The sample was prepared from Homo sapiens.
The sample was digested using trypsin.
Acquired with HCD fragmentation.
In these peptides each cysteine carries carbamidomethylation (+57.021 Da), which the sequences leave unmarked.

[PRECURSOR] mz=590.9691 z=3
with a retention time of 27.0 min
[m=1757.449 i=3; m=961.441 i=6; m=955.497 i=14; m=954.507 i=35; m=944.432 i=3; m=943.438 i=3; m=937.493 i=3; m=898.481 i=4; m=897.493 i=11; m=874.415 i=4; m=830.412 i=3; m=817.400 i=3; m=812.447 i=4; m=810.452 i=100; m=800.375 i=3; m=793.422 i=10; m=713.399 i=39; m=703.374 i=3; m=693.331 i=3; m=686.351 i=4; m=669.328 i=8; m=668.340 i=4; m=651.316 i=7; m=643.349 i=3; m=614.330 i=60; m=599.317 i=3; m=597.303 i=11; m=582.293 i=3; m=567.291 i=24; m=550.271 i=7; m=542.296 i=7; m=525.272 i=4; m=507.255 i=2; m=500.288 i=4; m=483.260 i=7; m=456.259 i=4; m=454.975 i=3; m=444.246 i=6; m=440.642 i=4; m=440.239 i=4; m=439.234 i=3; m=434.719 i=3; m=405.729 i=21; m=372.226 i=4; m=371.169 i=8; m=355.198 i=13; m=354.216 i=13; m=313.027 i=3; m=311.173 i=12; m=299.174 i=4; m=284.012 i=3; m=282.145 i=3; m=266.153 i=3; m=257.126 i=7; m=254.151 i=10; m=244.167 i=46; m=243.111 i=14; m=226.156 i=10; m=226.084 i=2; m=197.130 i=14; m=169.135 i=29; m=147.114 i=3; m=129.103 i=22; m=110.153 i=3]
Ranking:
1. (+42.01)-GSLKNGSMGSPVNQQPK (99%)
Modifications: acetylation on the N-terminus; Elemental formula: C73H123N23O26S; Calculated monoisotopic mass: 1769.8730 Da; Error: +7.0 ppm; Backbone bonds with an ion: 12 of 16; Measured neutral mass: 1769.885 Da; Stretches of unproven order: G1-N5
Peak assignments: y(1)-18 at 129.10; y(1) at 147.11; int(PV-28) at 169.14; int(PV) at 197.13; y(2)-18 at 226.16; int(NQ) at 243.11; y(2) at 244.17; int(QQ) at 257.13; b(3)-18 at 282.15; int(PVN) at 311.17; y(3)-18 at 354.22; y(3)-17 at 355.20; int(NQQ) at 371.17; y(3) at 372.23; y(7)^2+ at 405.73; int(PVNQ) at 439.23; y(8)-18^2+ at 440.24; y(4)-17 at 483.26; y(4) at 500.29; b(5)-17 at 525.27; b(5) at 542.30; int(PVNQQ) at 567.29; b(6)-17 at 582.29; y(5)-17 at 597.30; b(6) at 599.32; y(5) at 614.33; b(7)-18 at 668.34; b(7)-17 at 669.33; b(7) at 686.35; y(6) at 713.40; y(7)-17 at 793.42; y(7) at 810.45; b(8) at 817.40; b(9) at 874.42; y(8) at 897.49; b(10)-18 at 943.44; y(9) at 954.51; b(10) at 961.44